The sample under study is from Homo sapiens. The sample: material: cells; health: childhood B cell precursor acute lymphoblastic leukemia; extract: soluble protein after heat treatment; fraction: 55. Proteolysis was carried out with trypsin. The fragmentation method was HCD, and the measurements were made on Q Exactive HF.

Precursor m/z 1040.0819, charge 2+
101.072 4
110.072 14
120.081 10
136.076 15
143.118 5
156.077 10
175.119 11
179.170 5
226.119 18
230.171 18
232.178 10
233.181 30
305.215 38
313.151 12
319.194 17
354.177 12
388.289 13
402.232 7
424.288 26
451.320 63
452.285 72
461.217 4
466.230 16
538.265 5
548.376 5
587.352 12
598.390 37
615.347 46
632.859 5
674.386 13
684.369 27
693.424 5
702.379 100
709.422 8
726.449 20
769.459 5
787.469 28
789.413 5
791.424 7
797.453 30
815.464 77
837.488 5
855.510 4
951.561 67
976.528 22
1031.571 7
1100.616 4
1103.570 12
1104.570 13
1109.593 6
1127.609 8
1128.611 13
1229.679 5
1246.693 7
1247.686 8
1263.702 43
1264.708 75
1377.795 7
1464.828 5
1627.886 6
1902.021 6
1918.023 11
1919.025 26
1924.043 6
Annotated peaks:
ion	m/z
y1 +K(tmtpro)	451.320
y2 +F	598.390
y3 +Q	726.449
y5 +PQ	951.561
y8 +PQS	1263.702
b1 +(tmtpro)-F	452.285
b2 +Y	615.347
b3 +S	702.379
b4 +L	815.464
b7 +PQS	1127.609
y3-NH3	709.422
y4-NH3	837.488
b3-H2O	684.369
b4-H2O	797.453
b7-H2O	1109.593
a1	424.288
a2	587.352
a3	674.386
a4	787.469
PQ internal	226.119
PQS internal	313.151
PQQ internal	354.177
PQSPQ internal	538.265
imm Q	101.072
imm F	120.081
imm Y	136.076
tag ion	305.215
b7 isotope	1128.611
y8 isotope	1264.708
Candidate: (tmtpro)-FYSLPQSPQQFK(tmtpro) isolated at M+1
Certainty: 0.85
Competing matches: none found
Modified residues: a TMTpro tag on the N-terminus and a TMTpro tag on K12
Matched intensity: 72%
Backbone bonds with an ion: 8 of 11
Protein's organism: Homo sapiens
Observed mass: 2078.149 Da (M+1 peak)
Order taken from the database: P5-S7, P8-Q9